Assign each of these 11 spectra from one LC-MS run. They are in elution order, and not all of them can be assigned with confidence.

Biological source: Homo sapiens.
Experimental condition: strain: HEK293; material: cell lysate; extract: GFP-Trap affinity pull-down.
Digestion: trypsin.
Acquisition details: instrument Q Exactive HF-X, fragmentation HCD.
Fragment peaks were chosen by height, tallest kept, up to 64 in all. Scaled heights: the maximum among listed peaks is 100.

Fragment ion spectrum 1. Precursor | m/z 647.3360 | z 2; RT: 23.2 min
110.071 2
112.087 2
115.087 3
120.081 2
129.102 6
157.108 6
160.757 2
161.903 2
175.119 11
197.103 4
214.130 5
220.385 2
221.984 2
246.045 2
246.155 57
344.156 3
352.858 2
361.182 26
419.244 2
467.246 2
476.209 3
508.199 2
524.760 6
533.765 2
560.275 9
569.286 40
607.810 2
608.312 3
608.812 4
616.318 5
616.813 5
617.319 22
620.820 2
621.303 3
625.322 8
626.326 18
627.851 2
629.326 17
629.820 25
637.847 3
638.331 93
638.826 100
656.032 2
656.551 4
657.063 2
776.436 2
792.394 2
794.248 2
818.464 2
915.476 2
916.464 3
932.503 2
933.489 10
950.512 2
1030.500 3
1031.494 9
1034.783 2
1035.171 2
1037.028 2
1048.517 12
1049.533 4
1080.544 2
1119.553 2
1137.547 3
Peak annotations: 175.119: y1 +R, 246.155: y2 +A, 361.182: y3 +N[+0.9840], 476.209: y4 +D, 1080.544: y9, 214.130: b2 +GR, 818.464: b7, 933.489: b8 +D, 467.246: b8 2+, 1048.517: b9 +N[+0.9840], 524.760: b9 2+, 1119.553: b10 +A, 560.275: b10 2+, 157.108: y1-H2O, 344.156: y3-NH3, 197.103: b2-NH3, 915.476: b8-H2O, 916.464: b8-NH3, 1030.500: b9-H2O, 1031.494: b9-NH3, 638.331: parent-H2O 2+, 638.826: parent-NH3 2+, 112.087: immonium R-NH3, 120.081: immonium F
What it could be: {"GRFTISRDN[+0.9840]AR": 0.99}
Elemental formula: C53H88N20O18 | Theoretical neutral mass: 1292.6585 Da | Error: -0.8 ppm | Bonds covered: 5 of 10 | Measured neutral mass: 1292.657 Da

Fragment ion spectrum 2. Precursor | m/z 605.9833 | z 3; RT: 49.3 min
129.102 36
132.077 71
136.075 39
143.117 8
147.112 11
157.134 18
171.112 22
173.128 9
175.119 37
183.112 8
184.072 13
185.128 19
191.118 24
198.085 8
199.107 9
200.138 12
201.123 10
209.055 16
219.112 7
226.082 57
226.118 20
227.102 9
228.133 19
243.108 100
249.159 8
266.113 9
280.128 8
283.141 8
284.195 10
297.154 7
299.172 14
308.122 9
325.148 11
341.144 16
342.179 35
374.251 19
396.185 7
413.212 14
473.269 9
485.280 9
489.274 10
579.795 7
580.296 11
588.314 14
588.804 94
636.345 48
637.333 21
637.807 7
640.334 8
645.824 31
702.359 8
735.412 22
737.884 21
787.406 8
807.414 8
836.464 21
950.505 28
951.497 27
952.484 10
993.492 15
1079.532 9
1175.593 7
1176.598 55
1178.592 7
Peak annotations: 175.119: y1 +R, 374.251: y3 +AK, 489.274: y4 +D, 636.345: y5 +F, 735.412: y6 +V, 836.464: y7 +T, 950.505: y8 +N, 1079.532: y9 +Q[+0.9840], 1176.598: y10 +P, 588.804: y10 2+, 645.824: y11 2+ +N, 702.359: y12 2+ +L, 737.884: y13 2+ +A, 787.406: y14 2+ +V, 243.108: b2 +NQ, 342.179: b3 +V, 413.212: b4 +A, 640.334: b6 +LN, 579.795: y10-H2O 2+, 580.296: y10-NH3 2+, 226.082: b2-NH3, 325.148: b3-NH3, 396.185: b4-NH3, 143.117: int. VA-CO, 157.134: int. AL-CO, 171.112: int. VA, 173.128: int. TV-CO, 183.112: int. TV-H2O, 185.128: int. AL, 199.107: int. PQ[+0.9840]-CO, 200.138: int. AK, 201.123: int. TV, 227.102: int. PQ[+0.9840], 228.133: int. QV, 284.195: int. VAL, 299.172: int. QVA, 341.144: int. NPQ[+0.9840]
What it could be: {"NQVALNPQ[+0.9840]NTVFDAKR": 0.70, "NQVALNPQN[+0.9840]TVFDAKR": 0.25}
These differ only in where the modification sits.
From protein: Heat shock 70 kDa protein 1A (HSPA1A, P0DMV8) | Measured neutral mass: 1814.928 Da

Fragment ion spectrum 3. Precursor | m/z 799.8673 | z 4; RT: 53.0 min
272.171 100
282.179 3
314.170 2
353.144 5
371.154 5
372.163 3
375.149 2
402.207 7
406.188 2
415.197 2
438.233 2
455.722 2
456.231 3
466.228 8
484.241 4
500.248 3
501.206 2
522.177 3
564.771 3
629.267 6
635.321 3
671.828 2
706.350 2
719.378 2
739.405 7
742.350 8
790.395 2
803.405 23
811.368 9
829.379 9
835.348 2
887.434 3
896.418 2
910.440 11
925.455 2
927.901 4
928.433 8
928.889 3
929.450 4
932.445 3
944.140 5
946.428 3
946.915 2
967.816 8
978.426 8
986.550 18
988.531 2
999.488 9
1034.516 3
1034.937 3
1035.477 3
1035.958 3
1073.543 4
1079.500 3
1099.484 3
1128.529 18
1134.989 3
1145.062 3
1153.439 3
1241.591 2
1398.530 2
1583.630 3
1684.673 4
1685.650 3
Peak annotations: 272.171: y2 +PR, 835.348: y14 2+, 927.901: y16 2+ +NA, 978.426: y17 2+ +T, 1099.484: y19 2+ +EI, 1134.989: y20 2+ +A, 372.163: b3 +AYH, 501.206: b4 +E, 629.267: b5 +Q, 742.350: b6 +L, 829.379: b7 +S, 415.197: b7 2+, 999.488: b9 +VA, 500.248: b9 2+, 1128.529: b10 +E, 564.771: b10 2+, 1241.591: b11 +I, 671.828: b12 2+ +T, 811.368: b7-H2O, 406.188: b7-H2O 2+, 910.440: b8-H2O, 455.722: b8-H2O 2+, 314.170: int. AEI
What it could be: {"AYHEQLSVAEITNACFEPANQM[+31.9898]VKCDPR": 0.15, "AYHEQLSVAEITNAC[+31.9898]FEPANQMVKCDPR": 0.10, "AYHEQLSVAEITNACFEPANQMVKC[+31.9898]DPR": 0.10, "none of these": 0.65}
These differ only in where the modification sits.
Measured neutral mass: 3195.440 Da

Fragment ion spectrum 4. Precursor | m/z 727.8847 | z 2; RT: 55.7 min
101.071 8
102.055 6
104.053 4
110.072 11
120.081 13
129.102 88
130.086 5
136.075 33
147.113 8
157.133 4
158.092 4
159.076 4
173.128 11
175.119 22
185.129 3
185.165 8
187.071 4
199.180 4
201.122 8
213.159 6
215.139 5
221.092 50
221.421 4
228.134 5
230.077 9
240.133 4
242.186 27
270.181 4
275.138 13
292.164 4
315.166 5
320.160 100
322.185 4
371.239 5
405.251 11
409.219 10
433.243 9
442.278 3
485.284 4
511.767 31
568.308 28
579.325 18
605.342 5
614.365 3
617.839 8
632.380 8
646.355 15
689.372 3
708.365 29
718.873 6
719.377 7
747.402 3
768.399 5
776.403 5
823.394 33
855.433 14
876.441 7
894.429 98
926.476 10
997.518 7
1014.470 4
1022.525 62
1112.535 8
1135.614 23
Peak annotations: 175.119: y1 +R, 322.185: y2 +F, 409.219: y3 +S, 579.325: y5 +GI, 708.365: y6 +E, 823.394: y7 +D, 894.429: y8 +A, 1022.525: y9 +K, 511.767: y9 2+, 1135.614: y10 +L, 568.308: y10 2+, 617.839: y11 2+ +V, 646.355: y12 2+ +G, 221.092: b2 +YG, 320.160: b3 +V, 433.243: b4 +L, 632.380: b6 +KA, 747.402: b7 +D, 876.441: b8 +E, 158.092: y1-NH3, 614.365: b6-H2O, 292.164: a3, 405.251: a4, 718.873: parent-H2O 2+, 719.377: parent-NH3 2+, 159.076: int. AD-CO, 173.128: int. IS-CO, 185.165: int. VL-CO, 187.071: int. AD, 201.122: int. IS, 213.159: int. VL, 242.186: int. LK, 270.181: int. GVL, 315.166: int. KAD, 102.055: immonium E, 120.081: immonium F, 136.075: immonium Y
What it could be: {"YGVLKADEGISFR": 0.99}
Elemental formula: C66H103N17O20 | Theoretical neutral mass: 1453.7565 Da | Error: -1.2 ppm | Bonds covered: 11 of 12 | From protein: Peroxiredoxin-1 (PRDX1, Q06830) | Measured neutral mass: 1453.755 Da

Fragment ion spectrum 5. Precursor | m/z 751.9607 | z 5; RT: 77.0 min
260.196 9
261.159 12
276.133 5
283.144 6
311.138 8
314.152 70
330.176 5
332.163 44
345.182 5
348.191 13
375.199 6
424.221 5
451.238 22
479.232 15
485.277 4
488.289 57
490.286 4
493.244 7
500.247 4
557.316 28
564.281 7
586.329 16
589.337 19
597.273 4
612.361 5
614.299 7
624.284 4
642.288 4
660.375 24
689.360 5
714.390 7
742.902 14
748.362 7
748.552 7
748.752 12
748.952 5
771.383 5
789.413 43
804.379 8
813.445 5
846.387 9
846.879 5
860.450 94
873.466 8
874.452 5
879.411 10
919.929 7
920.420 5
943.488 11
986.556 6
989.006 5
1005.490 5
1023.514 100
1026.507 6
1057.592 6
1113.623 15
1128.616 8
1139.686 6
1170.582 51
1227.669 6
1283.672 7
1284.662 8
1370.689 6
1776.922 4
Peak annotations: 260.196: y2 +LK, 488.289: y4 +PM, 589.337: y5 +T, 660.375: y6 +A, 789.413: y7 +E, 860.450: y8 +A, 1023.514: y9 +Y, 1170.582: y10 +F, 1283.672: y11 +L, 1370.689: y12 +S, 261.159: int. LF, 283.144: int. FY-CO, 311.138: int. FY, 314.152: int. MSL-H2O, 332.163: int. MSL, 348.191: int. SLF, 424.221: int. LFY, 479.232: int. MSLF
What it could be: {"INNMHLDIENEVNNEMANRMSLFYAEATPMLK with an M+3 precursor": 0.75, "none of these": 0.25}
Measured neutral mass: 3754.767 Da (M+3 peak)

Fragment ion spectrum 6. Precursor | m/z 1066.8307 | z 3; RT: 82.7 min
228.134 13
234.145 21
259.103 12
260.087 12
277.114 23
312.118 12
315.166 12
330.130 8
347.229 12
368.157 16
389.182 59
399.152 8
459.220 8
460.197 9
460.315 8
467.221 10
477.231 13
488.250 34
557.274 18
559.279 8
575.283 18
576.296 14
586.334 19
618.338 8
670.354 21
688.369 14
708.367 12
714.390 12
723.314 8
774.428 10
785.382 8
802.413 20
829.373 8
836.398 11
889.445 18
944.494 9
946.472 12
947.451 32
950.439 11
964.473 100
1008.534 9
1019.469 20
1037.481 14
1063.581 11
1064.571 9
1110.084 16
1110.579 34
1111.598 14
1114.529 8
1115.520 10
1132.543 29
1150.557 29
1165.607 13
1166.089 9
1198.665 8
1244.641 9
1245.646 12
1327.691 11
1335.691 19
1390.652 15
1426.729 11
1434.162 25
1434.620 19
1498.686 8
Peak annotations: 234.145: y2 +SK, 347.229: y3 +I, 460.315: y4 +L, 1063.581: y11, 1335.691: y15, 1008.534: y21 2+, 1110.579: y23 2+ +GF, 330.130: b3 +EAE, 1165.607: y24-H2O 2+, 1166.089: y24-NH3 2+, 312.118: b3-H2O, 399.152: b4-H2O
What it could be: {"EAESCDCLQGFQ[+0.9840]LTHSLGGGTGSGMGTLLISK": 0.25, "EAESCDCLQGFQ[+0.9840]LTHSLGGGTGSGMGTLLLSK": 0.25, "EAESCDCLQ[+0.9840]GFQLTHSLGGGTGSGMGTLLISK": 0.10, "EAESCDCLQGFQLTHSLGGGTGSGMGTLLISK with an M+1 precursor": 0.10, "none of these": 0.30}
Measured neutral mass: 3197.470 Da

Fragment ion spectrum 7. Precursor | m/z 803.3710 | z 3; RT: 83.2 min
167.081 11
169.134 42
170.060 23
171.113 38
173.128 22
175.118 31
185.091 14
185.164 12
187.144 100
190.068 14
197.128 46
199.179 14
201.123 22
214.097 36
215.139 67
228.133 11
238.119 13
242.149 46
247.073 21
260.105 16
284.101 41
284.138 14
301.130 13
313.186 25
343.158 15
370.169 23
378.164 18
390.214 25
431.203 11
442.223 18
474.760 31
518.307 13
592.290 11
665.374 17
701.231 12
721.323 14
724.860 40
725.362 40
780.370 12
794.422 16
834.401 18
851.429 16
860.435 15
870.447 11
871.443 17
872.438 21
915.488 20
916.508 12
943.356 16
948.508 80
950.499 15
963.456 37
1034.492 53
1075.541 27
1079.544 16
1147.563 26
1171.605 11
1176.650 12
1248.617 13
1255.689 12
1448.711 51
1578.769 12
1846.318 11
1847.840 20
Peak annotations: 390.214: y3 +GWK, 518.307: y4 +K, 665.374: y5 +F, 948.508: y7 +PW, 474.760: y7 2+, 1079.544: y8 +M, 1448.711: y12, 724.860: y12 2+, 301.130: b2 +WN, 780.370: y13-H2O 2+, 284.101: b2-NH3, 701.231: b6-NH3, 943.356: b8-NH3, 370.169: int. PSAN, 725.362: y12 2+ isotope
What it could be: {"WNGDNMLEPSANMPWFKGWK": 0.90}
Elemental formula: C111H154N28O29S2 | Theoretical neutral mass: 2407.0878 Da | Error: +1.4 ppm | Bonds covered: 7 of 19 | Measured neutral mass: 2407.091 Da

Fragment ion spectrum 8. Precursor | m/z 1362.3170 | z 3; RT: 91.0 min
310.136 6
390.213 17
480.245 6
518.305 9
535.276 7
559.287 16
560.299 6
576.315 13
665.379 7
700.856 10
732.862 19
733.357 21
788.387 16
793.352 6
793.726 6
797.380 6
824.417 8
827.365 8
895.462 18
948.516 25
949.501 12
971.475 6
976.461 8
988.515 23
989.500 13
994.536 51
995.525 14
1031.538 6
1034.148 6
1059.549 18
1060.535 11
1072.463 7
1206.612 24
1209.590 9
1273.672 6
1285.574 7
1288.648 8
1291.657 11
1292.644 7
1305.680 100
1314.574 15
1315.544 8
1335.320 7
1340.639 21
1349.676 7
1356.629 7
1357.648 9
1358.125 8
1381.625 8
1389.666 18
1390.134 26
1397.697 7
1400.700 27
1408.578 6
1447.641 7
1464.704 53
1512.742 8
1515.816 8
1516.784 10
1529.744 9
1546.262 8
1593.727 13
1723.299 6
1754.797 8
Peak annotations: 390.213: y3 +GWK, 518.305: y4 +K, 665.379: y5 +F, 948.516: y7 +PW, 1209.590: y9 +NM[+15.9949], 1464.704: y12 +PSA, 732.862: y12 2+, 1593.727: y13 +E, 797.380: y13 2+, 976.461: y16 2+ +NML, 1390.134: y24 2+, 1754.797: y31 2+, 576.315: b5, 788.387: b7 +PD, 988.515: b9 +TV, 1059.549: b10 +A, 1206.612: b11 +F, 1305.680: b12 +V, 1515.816: b14 +PI, 1031.538: y8-CH4SO, 1400.700: y12-CH4SO, 700.856: y12-CH4SO 2+, 1529.744: y13-CH4SO, 1381.625: y24-NH3 2+, 559.287: b5-NH3, 971.475: b9-NH3, 1288.648: b12-NH3, 733.357: y12 2+ isotope
What it could be: {"KIGYNPDTVAFVPISGWN[+0.9840]GDNMLEPSANM[+15.9949]PWFKGWK with an M+1 precursor": 0.85, "none of these": 0.15}
Elemental formula: C189H271N45O53S2 | Theoretical neutral mass: 4082.9335 Da | Bonds covered: 15 of 35 | Measured neutral mass: 4083.929 Da (M+1 peak)

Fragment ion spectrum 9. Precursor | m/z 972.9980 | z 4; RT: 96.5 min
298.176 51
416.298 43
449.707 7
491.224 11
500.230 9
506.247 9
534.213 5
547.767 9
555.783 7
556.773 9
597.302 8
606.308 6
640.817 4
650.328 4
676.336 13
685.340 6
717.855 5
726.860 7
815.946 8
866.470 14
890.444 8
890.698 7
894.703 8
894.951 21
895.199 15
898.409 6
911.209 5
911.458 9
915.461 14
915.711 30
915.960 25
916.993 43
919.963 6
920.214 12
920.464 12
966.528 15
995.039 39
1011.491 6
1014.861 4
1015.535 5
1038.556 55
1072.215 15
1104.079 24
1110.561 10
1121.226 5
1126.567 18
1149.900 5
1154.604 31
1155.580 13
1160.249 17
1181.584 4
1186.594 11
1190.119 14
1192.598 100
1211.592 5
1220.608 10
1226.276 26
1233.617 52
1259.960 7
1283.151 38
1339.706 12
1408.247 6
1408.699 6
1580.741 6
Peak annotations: 416.298: y3 +LRK, 815.946: y14 2+, 866.470: y15 2+ +T, 916.993: y16 2+ +T, 966.528: y17 2+ +V, 995.039: y18 2+ +G, 1038.556: y19 2+ +S, 1104.079: y20 2+ +M, 1154.604: y21 2+ +T, 1190.119: y22 2+ +A, 1339.706: y25 2+ +LVS, 1408.247: y26 2+ +H, 894.951: y33 4+, 920.214: y34 4+ +T, 895.199: y33 4+ isotope, 920.464: y34 4+ isotope
What it could be: {"LPTPTYGDLN[+0.9840]HLVSATMSGVTTCLRFPGQLNADLRK with an M+1 precursor": 0.80, "LPTPTYGDLNHLVSATMSGVTTCLRFPGQLNADLRK with an M+2 precursor": 0.05}
A deamidated peptide is hard to tell from a heavier isotope of the unmodified one.
Measured neutral mass: 3887.963 Da (M+1 peak)

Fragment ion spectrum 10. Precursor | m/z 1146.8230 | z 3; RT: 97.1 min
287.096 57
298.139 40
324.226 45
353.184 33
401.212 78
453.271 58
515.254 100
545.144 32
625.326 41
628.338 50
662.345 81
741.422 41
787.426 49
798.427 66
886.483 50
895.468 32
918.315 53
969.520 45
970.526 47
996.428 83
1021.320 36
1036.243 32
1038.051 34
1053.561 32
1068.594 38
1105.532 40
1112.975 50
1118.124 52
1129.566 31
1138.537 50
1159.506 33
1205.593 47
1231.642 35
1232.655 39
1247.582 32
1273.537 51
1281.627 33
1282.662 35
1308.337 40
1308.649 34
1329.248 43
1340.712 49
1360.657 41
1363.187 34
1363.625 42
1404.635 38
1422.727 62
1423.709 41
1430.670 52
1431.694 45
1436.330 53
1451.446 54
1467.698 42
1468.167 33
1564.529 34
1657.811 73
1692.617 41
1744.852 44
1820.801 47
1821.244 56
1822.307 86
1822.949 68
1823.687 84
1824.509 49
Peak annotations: 401.212: y3 +PER, 515.254: y4 +N, 628.338: y5 +L, 741.422: y6 +L, 969.520: y8 +DL, 1068.594: y9 +V, 1231.642: y10 +Y, 1657.811: y14, 1744.852: y15 +S, 918.315: b8, 1021.320: b9 +C, 1451.446: b13, 1564.529: b14 +I, 298.139: int. PEA, 970.526: y8 isotope, 1232.655: y10 isotope
What it could be: {"HDDSSDNFCEADDIQ[+0.9840]SPEAEYVDLLLNPER with an M+1 precursor": 0.55, "HDDSSDNFCEADDIQSPEAEYVDLLLNPER with an M+2 precursor": 0.30}
A deamidated peptide is hard to tell from a heavier isotope of the unmodified one.
From protein: ERO1-like protein alpha (ERO1A, Q96HE7) | Measured neutral mass: 3437.447 Da (M+1 peak)

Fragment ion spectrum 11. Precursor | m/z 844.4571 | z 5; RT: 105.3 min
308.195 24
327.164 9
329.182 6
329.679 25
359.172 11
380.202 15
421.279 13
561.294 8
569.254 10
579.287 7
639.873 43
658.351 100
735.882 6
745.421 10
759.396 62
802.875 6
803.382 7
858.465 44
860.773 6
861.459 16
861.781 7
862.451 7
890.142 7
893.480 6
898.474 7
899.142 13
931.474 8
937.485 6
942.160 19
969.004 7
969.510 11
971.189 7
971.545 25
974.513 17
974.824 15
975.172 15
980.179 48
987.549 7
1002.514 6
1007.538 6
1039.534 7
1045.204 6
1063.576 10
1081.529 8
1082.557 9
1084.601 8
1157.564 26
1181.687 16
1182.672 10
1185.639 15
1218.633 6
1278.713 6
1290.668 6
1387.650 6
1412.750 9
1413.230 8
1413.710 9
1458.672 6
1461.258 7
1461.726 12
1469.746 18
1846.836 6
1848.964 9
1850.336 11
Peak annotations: 561.294: y5, 658.351: y6 +P, 329.679: y6 2+, 759.396: y7 +T, 380.202: y7 2+, 858.465: y8 +V, 971.545: y9 +L, 1181.687: y11 +PL, 639.873: y12 2+ +P, 359.172: b3 +NMI, 1185.639: b21 2+, 861.459: b23 3+ +PD, 899.142: b24 3+ +L, 1412.750: b25 2+ +E, 942.160: b25 3+, 1469.746: b26 2+ +N, 980.179: b26 3+, 1082.557: b29 3+ +PPL, 329.182: y3-NH3, 1461.258: b26-NH3 2+, 308.195: int. PPL, 421.279: int. PPLL, 569.254: int. PDLEN
What it could be: {"NMINIISRLQEVFGHAIKAAYPDLENPPLLVTPSQQAK with an M+2 precursor": 0.60, "NMIN[+0.9840]IISRLQEVFGHAIKAAYPDLENPPLLVTPSQQAK with an M+1 precursor": 0.15, "N[+0.9840]MINIISRLQEVFGHAIKAAYPDLENPPLLVTPSQQAK with an M+1 precursor": 0.05, "none of these": 0.20}
A deamidated peptide is hard to tell from a heavier isotope of the unmodified one.
From protein: Arginine--tRNA ligase, cytoplasmic (RARS1, P54136) | Measured neutral mass: 4217.249 Da (M+2 peak)